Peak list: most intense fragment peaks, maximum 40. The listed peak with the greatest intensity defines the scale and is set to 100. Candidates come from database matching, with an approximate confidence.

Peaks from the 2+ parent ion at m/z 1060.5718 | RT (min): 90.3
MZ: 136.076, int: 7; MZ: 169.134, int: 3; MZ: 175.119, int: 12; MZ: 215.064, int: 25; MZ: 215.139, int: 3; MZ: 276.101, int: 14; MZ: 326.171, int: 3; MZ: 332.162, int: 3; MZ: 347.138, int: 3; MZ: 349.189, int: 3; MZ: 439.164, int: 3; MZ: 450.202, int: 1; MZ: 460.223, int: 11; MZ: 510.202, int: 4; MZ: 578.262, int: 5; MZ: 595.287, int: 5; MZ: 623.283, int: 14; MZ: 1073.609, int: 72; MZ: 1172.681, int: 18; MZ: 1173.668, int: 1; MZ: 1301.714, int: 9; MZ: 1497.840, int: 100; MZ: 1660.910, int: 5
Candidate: LAM(ox)QYPVEVPGVTVANFLR
ID confidence: 90%
Alternatives: none
Modifications: oxidation on M3 | Chemical formula: C97H154N24O27S | Monoisotopic mass: 2119.1136 Da | Bonds covered: 7 of 18 | Measured neutral mass: 2119.129 Da
Matched peaks: 136.076 Imm-Y, 175.119 y1, 276.101 internal M(ox)Q, 326.171 internal PVE, 332.162 b3, 347.138 internal AM(ox)Q, 439.164 internal M(ox)QY, 460.223 b4, 510.202 internal AM(ox)QY, 595.287 a5, 623.283 b5, 1073.609 y10, 1172.681 y11, 1301.714 y12, 1497.840 y14, 1660.910 y15

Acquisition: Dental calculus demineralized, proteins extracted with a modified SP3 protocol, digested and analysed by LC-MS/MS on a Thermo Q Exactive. Experimental condition: organism: Homo sapiens (ancient); material: dental calculus; extract: demineralized, SP3 protein extraction. Proteins were digested with trypsin. Spectrometer: Q Exactive.